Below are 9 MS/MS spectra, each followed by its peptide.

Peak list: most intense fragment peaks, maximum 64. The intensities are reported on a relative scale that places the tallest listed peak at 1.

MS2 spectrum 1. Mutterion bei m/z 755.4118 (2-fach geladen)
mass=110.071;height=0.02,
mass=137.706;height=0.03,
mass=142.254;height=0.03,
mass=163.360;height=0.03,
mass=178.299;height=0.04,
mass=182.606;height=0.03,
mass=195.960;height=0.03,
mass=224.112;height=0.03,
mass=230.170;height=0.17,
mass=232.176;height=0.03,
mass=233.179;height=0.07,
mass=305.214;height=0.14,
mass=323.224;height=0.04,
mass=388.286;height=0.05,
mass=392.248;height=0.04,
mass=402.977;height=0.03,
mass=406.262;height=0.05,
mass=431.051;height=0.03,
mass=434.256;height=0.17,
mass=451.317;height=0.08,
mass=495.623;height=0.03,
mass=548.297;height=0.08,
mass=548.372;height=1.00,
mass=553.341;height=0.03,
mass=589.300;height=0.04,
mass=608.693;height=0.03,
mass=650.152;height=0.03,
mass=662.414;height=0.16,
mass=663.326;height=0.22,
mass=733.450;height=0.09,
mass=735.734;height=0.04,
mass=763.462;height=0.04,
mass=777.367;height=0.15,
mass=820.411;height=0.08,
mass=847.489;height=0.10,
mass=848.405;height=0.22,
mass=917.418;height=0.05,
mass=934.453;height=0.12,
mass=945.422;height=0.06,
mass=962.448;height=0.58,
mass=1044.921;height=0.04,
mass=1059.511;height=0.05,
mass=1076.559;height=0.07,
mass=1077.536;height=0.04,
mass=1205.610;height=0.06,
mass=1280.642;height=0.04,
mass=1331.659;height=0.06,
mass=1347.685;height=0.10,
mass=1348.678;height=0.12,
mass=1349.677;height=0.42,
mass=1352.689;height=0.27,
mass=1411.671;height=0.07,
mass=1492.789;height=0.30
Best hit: (tmtpro)-ENDNANPK(tmtpro)
Confidence in the match: 0.99
Calculated monoisotopic mass: 1508.8080 Da
Peaks accounted for:
y1	451.317
y2	548.372
y3	662.414
y4	733.450
y5	847.489
y7	1076.559
b1	434.256
b2	548.297
b3	663.326
b4	777.367
b5	848.405
b6	962.448
b7	1059.511
b6-NH3	945.422
a1	406.262
a5	820.411
a6	934.453
cleaved tag	305.214

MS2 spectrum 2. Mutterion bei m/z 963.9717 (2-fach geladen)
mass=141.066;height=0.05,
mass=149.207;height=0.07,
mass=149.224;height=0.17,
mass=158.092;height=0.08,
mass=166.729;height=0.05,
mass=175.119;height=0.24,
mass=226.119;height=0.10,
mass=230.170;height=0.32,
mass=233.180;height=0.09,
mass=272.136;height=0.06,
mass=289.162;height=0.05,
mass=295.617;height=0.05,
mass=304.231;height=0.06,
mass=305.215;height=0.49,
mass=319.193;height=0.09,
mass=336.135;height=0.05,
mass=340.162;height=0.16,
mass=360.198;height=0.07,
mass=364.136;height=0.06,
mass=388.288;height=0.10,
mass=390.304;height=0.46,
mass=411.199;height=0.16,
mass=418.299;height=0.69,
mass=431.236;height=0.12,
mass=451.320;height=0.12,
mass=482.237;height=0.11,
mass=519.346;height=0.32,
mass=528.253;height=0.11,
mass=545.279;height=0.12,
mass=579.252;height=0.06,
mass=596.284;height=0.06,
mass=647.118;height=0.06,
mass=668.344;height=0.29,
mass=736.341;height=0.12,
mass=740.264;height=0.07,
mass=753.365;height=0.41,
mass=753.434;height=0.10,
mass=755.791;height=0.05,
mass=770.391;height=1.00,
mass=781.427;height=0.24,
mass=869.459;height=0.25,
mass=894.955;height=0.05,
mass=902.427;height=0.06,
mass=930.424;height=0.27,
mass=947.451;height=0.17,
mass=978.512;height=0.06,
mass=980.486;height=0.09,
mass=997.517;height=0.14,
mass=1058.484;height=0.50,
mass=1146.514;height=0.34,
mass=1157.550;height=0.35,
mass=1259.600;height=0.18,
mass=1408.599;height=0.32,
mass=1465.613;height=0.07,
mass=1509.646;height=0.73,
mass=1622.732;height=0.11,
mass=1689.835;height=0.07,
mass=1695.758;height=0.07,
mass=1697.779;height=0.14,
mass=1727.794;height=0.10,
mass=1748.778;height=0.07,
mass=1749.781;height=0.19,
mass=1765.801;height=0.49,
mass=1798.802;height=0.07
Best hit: [+304.2071]-ITC[+45.9877]LC[+45.9877]QVPQNAANR
Confidence in the match: 0.90
Peaks accounted for:
y1	175.119
y2	289.162
y3	360.198
y4	431.236
y5	545.279
y7	770.391
y8	869.459
y9	997.517
y10	1146.514
y11	1259.600
y12	1408.599
y13	1509.646
b1	418.299
b2	519.346
b3	668.344
b4	781.427
b5	930.424
b6	1058.484
b7	1157.550
y1-NH3	158.092
y2-NH3	272.136
y5-NH3	528.253
y7-NH3	753.365
y9-NH3	980.486
a1	390.304
a4	753.434
a5	902.427
int. PQ	226.119
int. PQN	340.162
int. TC[+45.9877]L	364.136
int. PQNA	411.199
int. PQNAA	482.237
cleaved tag	305.215

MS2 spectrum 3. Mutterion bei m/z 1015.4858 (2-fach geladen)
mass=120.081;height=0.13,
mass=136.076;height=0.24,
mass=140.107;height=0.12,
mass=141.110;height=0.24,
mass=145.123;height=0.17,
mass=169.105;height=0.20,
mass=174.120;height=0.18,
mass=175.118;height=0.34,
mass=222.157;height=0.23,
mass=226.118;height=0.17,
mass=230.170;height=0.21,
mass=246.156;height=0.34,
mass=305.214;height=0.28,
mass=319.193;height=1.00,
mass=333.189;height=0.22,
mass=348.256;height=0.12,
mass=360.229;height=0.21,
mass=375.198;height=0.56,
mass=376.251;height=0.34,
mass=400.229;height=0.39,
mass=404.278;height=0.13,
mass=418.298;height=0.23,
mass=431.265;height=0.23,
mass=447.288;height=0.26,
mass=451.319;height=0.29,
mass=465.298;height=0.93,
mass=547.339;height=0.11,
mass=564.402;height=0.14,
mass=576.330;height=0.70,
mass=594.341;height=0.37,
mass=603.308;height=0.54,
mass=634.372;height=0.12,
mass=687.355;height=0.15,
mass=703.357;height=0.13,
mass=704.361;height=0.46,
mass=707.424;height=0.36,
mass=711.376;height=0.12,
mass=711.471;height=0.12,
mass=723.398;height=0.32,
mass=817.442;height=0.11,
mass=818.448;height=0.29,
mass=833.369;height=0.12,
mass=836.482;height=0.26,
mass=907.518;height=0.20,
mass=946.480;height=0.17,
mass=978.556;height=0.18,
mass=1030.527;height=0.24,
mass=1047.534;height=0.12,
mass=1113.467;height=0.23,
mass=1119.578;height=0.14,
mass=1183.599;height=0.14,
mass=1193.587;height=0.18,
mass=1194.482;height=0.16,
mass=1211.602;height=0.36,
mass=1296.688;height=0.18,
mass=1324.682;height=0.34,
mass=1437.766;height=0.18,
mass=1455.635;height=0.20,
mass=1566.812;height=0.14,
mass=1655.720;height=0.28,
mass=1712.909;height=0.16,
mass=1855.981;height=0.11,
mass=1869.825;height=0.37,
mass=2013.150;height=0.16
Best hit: [+304.2071]-AAEFLAAC[+45.9877]AGGDLDEAR
Confidence in the match: 0.90
Peaks accounted for:
y1	175.118
y2	246.156
y3	375.198
y5	603.308
y12	1194.482
b1	376.251
b2	447.288
b3	576.330
b4	723.398
b5	836.482
b6	907.518
b7	978.556
a1	348.256
immonium F	120.081
cleaved tag	305.214

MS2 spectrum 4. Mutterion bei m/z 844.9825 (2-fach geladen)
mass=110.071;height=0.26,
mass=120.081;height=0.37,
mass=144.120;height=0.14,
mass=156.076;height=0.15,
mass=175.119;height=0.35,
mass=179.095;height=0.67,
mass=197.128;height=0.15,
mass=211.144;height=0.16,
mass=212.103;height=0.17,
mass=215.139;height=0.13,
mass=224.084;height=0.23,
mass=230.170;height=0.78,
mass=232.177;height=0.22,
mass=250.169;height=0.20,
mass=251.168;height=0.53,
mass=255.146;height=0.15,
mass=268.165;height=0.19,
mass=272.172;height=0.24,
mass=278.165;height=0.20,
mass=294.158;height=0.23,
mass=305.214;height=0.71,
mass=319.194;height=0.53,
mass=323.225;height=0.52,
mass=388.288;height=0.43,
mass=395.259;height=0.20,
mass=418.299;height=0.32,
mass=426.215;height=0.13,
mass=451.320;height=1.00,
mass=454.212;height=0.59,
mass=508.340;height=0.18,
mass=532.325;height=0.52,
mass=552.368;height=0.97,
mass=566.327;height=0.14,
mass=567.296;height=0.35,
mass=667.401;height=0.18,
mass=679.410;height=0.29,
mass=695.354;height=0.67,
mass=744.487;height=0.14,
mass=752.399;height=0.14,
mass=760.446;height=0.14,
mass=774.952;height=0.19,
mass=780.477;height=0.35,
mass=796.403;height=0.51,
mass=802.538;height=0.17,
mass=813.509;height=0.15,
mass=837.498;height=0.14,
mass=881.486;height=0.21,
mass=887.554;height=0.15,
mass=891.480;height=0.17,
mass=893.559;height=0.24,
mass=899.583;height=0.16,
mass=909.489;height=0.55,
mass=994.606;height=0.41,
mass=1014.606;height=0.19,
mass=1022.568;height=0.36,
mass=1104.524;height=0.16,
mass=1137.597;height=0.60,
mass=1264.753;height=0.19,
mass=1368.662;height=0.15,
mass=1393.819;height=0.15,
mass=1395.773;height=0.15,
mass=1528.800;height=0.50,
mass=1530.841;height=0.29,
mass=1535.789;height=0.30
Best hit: [+304.2071]-C[+45.9877]LQTLLDTK[+304.2071]
Confidence in the match: 0.90
Peaks accounted for:
y1	451.320
y2	552.368
y3	667.401
y4	780.477
y5	893.559
y6	994.606
b1	454.212
b2	567.296
b3	695.354
b4	796.403
b5	909.489
b6	1022.568
b7	1137.597
b5-H2O	891.480
a1	426.215
a5	881.486
cleaved tag	305.214

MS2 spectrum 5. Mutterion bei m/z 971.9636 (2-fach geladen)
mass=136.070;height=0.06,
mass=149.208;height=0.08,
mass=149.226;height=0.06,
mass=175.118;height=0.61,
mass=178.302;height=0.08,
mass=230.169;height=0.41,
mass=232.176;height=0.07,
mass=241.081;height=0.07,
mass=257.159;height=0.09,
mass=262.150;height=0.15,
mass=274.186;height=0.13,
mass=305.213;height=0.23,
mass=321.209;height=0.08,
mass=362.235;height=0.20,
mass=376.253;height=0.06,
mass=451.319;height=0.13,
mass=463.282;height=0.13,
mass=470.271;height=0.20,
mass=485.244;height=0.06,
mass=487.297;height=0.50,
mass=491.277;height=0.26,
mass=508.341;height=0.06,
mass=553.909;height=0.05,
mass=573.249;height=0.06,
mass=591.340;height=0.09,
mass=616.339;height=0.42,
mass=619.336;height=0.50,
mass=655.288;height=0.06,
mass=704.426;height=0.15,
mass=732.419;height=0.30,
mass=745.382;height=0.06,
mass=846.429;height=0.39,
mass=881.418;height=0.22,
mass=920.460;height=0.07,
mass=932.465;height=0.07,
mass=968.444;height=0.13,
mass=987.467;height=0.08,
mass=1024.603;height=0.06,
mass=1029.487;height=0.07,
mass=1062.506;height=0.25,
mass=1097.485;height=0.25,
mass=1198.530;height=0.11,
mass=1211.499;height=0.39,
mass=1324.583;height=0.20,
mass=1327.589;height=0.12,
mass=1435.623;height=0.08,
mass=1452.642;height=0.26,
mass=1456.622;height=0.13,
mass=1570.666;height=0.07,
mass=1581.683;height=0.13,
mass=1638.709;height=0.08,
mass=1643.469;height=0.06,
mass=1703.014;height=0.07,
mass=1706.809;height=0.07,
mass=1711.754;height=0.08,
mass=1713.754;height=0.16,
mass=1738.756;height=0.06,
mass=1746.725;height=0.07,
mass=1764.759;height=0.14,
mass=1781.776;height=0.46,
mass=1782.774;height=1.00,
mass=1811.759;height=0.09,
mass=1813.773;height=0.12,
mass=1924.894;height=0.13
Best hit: [+304.2071]-GEQLC[+45.9877]SETEENVVR
Confidence in the match: 0.90
Peaks accounted for:
y1	175.118
y2	274.186
y4	487.297
y5	616.339
y6	745.382
y7	846.429
y9	1062.506
y10	1211.499
y11	1324.583
y12	1452.642
y13	1581.683
b1	362.235
b2	491.277
b3	619.336
b4	732.419
b5	881.418
b6	968.444
b7	1097.485
b8	1198.530
b9	1327.589
b10	1456.622
b11	1570.666
y2-NH3	257.159
y4-NH3	470.271
y12-NH3	1435.623
a2	463.282
a3	591.340
a4	704.426
cleaved tag	305.213

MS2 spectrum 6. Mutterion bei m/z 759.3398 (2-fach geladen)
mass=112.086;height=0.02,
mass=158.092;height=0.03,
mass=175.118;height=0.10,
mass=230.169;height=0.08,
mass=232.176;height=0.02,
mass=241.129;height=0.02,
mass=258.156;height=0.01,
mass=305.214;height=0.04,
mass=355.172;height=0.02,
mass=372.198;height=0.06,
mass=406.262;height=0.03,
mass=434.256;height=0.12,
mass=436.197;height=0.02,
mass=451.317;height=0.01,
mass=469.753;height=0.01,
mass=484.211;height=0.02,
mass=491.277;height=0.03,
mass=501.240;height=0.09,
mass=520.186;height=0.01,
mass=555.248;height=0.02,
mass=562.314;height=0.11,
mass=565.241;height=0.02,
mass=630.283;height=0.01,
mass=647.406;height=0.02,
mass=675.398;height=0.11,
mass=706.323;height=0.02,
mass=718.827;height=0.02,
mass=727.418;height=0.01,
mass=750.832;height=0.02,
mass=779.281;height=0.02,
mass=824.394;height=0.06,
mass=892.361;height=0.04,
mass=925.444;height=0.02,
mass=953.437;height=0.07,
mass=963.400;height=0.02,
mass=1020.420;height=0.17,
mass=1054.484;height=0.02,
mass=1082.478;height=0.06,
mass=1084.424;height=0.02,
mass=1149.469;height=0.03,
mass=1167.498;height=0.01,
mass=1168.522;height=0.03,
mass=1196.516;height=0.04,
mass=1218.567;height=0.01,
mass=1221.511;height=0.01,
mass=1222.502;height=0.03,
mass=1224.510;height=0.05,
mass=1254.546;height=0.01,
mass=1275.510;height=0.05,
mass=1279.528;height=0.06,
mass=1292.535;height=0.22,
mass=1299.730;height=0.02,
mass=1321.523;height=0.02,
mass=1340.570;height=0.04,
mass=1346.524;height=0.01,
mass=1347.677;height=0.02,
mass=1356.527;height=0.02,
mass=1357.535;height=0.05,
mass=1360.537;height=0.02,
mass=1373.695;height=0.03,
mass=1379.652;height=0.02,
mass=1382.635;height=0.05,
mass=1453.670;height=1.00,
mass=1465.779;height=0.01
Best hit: [+304.2071]-EGALC[+45.9877]EENM[+15.9949]R
Confidence in the match: 0.90
Peaks accounted for:
y1	175.118
y3	436.197
y4	565.241
y9	1084.424
b1	434.256
b2	491.277
b3	562.314
b4	675.398
b5	824.394
b6	953.437
b7	1082.478
b8	1196.516
y1-NH3	158.092
y2-CH4SO	258.156
y3-CH4SO	372.198
y4-CH4SO	501.240
y5-CH4SO	630.283
y6-CH4SO	779.281
y7-CH4SO	892.361
y8-CH4SO	963.400
y9-CH4SO	1020.420
a1	406.262
a4	647.406
a6	925.444
a7	1054.484
a8	1168.522
immonium R-NH3	112.086
cleaved tag	305.214

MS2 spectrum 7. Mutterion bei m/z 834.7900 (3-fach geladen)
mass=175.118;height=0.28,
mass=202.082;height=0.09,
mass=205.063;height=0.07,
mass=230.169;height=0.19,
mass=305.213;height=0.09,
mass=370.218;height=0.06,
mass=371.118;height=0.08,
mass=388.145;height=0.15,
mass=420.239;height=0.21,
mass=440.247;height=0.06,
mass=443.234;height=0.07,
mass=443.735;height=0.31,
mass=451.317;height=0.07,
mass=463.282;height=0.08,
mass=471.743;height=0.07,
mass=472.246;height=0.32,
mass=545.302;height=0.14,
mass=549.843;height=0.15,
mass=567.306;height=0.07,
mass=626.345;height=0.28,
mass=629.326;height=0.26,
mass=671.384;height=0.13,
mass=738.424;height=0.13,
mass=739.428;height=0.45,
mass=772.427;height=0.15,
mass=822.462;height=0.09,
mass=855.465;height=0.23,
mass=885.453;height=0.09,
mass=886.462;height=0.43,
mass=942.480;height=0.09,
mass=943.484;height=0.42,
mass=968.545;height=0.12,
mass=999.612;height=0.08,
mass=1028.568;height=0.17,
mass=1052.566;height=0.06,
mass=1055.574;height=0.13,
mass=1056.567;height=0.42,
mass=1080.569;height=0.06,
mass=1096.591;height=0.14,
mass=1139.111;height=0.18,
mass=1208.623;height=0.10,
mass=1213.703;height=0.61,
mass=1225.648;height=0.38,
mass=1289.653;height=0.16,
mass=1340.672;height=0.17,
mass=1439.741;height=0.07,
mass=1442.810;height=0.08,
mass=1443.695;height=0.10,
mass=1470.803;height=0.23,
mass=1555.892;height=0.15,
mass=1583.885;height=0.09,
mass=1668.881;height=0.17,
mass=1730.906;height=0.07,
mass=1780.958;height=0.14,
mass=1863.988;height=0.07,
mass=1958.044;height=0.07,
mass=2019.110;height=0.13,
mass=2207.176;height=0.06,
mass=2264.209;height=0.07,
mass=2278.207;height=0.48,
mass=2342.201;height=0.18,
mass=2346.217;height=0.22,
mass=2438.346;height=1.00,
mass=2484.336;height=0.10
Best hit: (tmtpro)-DFK(tmtpro)VDQEIM(ox)NIIQER
Confidence in the match: 0.99
Calculated monoisotopic mass: 2501.3445 Da
Peaks accounted for:
y1	175.118
y4	545.302
y6	772.427
y10	1289.653
b1	420.239
b2	567.306
b3	999.612
b4^2	549.843
b5	1213.703
b6^2	671.384
b7	1470.803
b8	1583.885
b9	1730.906
b11	1958.044
y7-CH4SO	855.465
y8-CH4SO	968.545
y10-CH4SO	1225.648
y11-CH4SO	1340.672
y12-CH4SO	1439.741
y14-CH4SO	2019.110
b10-CH4SO	1780.958
a7	1442.810
a8	1555.892
cleaved tag	305.213

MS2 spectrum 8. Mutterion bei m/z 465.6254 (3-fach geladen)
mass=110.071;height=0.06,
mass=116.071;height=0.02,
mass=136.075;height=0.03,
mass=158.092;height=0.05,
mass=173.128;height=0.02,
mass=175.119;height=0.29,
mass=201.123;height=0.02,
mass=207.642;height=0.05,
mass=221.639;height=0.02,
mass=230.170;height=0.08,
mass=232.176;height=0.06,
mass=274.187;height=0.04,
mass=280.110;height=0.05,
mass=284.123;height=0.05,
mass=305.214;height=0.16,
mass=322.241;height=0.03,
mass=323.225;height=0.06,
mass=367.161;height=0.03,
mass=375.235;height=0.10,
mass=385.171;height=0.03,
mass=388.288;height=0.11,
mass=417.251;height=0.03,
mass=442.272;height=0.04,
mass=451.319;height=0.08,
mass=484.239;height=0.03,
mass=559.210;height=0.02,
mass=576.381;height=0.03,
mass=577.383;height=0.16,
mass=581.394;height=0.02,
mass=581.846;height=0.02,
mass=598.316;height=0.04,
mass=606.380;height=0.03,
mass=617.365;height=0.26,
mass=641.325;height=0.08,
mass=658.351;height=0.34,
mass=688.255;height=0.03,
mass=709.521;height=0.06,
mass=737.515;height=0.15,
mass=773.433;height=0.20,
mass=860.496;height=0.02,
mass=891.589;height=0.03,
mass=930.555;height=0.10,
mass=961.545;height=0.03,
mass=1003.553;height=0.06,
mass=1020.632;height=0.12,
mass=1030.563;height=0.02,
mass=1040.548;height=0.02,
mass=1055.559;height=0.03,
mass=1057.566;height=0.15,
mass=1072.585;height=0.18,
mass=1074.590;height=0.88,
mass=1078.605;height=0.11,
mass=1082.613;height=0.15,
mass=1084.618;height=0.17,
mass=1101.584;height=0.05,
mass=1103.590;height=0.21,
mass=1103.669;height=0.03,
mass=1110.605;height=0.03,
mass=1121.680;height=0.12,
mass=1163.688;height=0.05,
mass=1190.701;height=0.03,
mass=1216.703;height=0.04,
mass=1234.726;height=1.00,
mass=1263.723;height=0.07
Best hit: (tmtpro)-K(tmtpro)PGETVR
Confidence in the match: 0.98
Calculated monoisotopic mass: 1393.8538 Da
Peaks accounted for:
y1	175.119
y2	274.187
y3	375.235
y6	658.351
b1	737.515
b3	891.589
b4	1020.632
b5	1121.680
y1-NH3	158.092
y6-NH3	641.325
b5-H2O	1103.669
a1	709.521
int. PGE	284.123
int. PGET	385.171
int. PGETV	484.239
cleaved tag	305.214

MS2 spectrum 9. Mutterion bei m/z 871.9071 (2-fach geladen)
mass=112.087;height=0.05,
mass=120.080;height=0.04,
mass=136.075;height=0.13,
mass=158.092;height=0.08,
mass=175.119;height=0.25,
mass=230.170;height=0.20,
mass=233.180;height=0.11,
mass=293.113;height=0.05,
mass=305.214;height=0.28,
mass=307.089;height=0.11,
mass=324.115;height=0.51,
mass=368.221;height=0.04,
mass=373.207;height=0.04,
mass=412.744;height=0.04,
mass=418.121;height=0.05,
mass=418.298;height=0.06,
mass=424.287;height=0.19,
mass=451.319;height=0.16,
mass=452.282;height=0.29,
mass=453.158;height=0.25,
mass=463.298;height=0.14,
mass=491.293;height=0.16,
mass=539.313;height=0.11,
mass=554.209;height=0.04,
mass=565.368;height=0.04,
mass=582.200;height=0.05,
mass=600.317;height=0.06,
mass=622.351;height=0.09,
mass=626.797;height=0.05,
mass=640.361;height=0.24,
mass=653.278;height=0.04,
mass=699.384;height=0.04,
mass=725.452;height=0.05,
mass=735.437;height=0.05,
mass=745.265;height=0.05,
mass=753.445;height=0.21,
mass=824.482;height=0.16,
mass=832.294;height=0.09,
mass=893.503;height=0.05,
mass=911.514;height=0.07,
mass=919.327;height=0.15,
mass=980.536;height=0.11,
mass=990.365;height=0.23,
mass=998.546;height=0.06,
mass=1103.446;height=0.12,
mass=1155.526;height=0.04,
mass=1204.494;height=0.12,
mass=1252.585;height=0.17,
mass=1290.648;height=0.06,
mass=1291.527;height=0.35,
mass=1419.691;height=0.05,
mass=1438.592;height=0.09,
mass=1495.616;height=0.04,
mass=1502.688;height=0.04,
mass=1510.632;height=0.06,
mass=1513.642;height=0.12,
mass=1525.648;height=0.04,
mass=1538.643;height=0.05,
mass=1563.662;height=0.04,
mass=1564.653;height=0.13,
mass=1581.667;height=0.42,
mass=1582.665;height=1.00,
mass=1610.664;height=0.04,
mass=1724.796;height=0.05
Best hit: [+304.2071]-FSTIASSYEEC[+45.9877]R
Confidence in the match: 0.90
Peaks accounted for:
y1	175.119
y2	324.115
y3	453.158
y4	582.200
y5	745.265
y6	832.294
y7	919.327
y8	990.365
y9	1103.446
y10	1204.494
y11	1291.527
b1	452.282
b2	539.313
b3	640.361
b4	753.445
b5	824.482
b6	911.514
b7	998.546
b9	1290.648
b10	1419.691
y1-NH3	158.092
y2-NH3	307.089
b3-H2O	622.351
b4-H2O	735.437
b6-H2O	893.503
b7-H2O	980.536
a1	424.287
a4	725.452
int. YE	293.113
int. STIA	373.207
immonium R-NH3	112.087
immonium F	120.080
immonium Y	136.075
cleaved tag	305.214

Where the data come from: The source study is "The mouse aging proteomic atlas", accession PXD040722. Taxonomy: Mus musculus. For digestion, trypsin was used. Analysis was carried out on Orbitrap Fusion Lumos.